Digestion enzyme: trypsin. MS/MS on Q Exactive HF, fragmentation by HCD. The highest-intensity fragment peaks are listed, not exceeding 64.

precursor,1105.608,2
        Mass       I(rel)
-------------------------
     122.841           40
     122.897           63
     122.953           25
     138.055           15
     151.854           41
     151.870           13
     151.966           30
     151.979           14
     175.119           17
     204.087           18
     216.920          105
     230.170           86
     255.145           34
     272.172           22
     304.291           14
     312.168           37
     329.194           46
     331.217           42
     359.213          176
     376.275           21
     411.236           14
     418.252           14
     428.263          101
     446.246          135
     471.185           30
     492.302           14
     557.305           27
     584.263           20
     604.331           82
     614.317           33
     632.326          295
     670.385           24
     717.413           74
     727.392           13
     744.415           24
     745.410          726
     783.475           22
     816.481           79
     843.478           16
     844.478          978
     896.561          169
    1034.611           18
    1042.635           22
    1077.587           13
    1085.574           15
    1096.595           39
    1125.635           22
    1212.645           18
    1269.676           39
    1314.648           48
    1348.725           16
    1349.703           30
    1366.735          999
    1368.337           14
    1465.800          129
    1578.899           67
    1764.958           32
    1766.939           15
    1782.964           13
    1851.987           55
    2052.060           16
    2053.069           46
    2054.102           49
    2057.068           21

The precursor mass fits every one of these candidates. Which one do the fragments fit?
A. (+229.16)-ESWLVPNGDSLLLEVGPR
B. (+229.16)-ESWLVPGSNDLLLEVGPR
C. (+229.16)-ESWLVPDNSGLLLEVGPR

B, (+229.16)-ESWLVPGSNDLLLEVGPR. Matches among the b and y ions: 22 for A, 24 for B and 21 for C.

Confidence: near certain, 99%
Peak identities: 175.119: y1, 230.170: whole tag, 255.145: y2-NH3, 272.172: y2, 312.168: y3-NH3, 329.194: y3, 331.217: a1, 359.213: b1, 411.236: y4-NH3, 418.252: a2, 428.263: y4, 446.246: b2, 471.185: int(PGSND), 557.305: y5, 604.331: a3, 614.317: b3-H2O, 632.326: b3, 670.385: y6, 717.413: a4, 727.392: b4-H2O, 745.410: b4, 783.475: y7, 816.481: a5, 844.478: b5, 896.561: y8, 1085.574: b8, 1096.595: precursor-H2O++, 1125.635: y10, 1212.645: y11, 1269.676: y12, 1314.648: b10, 1348.725: y13-H2O, 1349.703: y13-NH3, 1366.735: y13, 1465.800: y14, 1578.899: y15, 1764.958: y16, 1782.964: b14, 1851.987: y17